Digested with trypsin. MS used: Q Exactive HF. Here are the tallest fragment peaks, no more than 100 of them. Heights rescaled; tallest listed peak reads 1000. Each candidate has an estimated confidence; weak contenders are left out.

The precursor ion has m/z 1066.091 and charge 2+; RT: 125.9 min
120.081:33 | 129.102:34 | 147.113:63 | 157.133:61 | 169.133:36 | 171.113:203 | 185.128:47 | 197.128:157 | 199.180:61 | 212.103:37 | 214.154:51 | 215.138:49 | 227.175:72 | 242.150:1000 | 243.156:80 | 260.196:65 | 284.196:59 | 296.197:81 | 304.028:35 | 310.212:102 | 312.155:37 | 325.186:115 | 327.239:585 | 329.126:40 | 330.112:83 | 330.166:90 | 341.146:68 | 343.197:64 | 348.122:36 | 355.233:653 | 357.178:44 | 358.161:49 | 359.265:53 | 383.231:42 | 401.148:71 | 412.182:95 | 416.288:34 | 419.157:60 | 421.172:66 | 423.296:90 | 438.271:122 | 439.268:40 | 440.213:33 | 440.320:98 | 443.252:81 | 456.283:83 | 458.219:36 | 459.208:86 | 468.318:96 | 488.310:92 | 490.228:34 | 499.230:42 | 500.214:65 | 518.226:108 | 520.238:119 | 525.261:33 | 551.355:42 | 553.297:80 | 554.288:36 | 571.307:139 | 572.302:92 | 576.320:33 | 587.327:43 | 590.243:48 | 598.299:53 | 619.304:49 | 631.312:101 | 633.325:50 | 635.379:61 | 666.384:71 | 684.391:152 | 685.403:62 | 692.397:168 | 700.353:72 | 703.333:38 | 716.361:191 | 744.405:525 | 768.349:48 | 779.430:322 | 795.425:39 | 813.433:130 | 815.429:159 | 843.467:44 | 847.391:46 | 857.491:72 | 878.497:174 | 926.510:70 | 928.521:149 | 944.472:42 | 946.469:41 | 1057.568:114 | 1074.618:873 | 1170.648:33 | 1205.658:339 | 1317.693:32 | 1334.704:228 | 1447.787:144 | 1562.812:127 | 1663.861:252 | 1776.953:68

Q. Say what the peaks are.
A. y_1 (147.113) | y_2 (260.196) | y_3 (359.265) | y_4 (488.310) | y_5 (635.379) | y_6 (692.397) | y_7 (779.430) | y_8 (878.497) | y_10 (1074.618) | y_11 (1205.658) | y_12 (1334.704) | y_13 (1447.787) | y_14 (1562.812) | y_15 (1663.861) | y_16 (1776.953) | b_2 (171.113) | b_3 (242.150) | b_4 (355.233) | b_5 (468.318) | b_7 (684.391) | b_9 (926.510) | b_10 (1057.568) | y_1-H2O (129.102) | b_6-H2O (551.355) | b_7-H2O (666.384) | a_3 (214.154) | a_4 (327.239) | a_5 (440.320) | internal AI-CO (157.133) | internal PV-CO (169.133) | internal AI (185.128) | internal PV (197.128) | internal II-CO (199.180) | internal IT (215.138) | internal II (227.175) | internal PVV (296.197) | internal ITD-H2O (312.155) | internal ITD (330.166) | internal VVSG (343.197) | internal DLE (358.161) | internal PVVS (383.231) | internal SGFE (421.172) | internal IITD (443.252) | internal TDLE (459.208) | imm F (120.081)

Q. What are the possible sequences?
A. IGAIITDLEMPVVSGFEVLK (0.99)